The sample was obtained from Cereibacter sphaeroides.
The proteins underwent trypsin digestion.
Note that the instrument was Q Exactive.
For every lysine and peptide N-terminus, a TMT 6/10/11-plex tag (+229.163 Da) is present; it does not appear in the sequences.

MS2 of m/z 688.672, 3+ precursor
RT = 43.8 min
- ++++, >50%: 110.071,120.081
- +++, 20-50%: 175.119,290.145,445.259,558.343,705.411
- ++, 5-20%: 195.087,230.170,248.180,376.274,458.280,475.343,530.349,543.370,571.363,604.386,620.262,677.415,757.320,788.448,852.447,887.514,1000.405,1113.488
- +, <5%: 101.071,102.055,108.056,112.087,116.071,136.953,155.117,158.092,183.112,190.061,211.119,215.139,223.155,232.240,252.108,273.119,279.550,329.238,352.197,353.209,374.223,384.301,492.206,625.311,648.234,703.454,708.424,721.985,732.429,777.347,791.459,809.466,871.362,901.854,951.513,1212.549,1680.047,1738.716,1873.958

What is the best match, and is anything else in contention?
SGAIFM(ox)VIENHGASDDR, probability 99%

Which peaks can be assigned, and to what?
175.119 = y1, 290.145 = y2, 492.206 = y4, 620.262 = y6, 757.320 = y7, 871.362 = y8, 1000.405 = y9, 1113.488 = y10, 1212.549 = y11, 374.223 = b2, 445.259 = b3, 558.343 = b4, 705.411 = b5, 852.447 = b6, 951.513 = b7, 158.092 = y1-NH3, 273.119 = y2-NH3, 788.448 = b6-CH4SO, 887.514 = b7-CH4SO, 530.349 = a4, 677.415 = a5, 195.087 = int(HG), 252.108 = int(NH), 102.055 = Imm-E, 110.071 = Imm-H, 112.087 = Imm-R-NH3, 120.081 = Imm-F, 230.170 = tag ion

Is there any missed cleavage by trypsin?
There are none.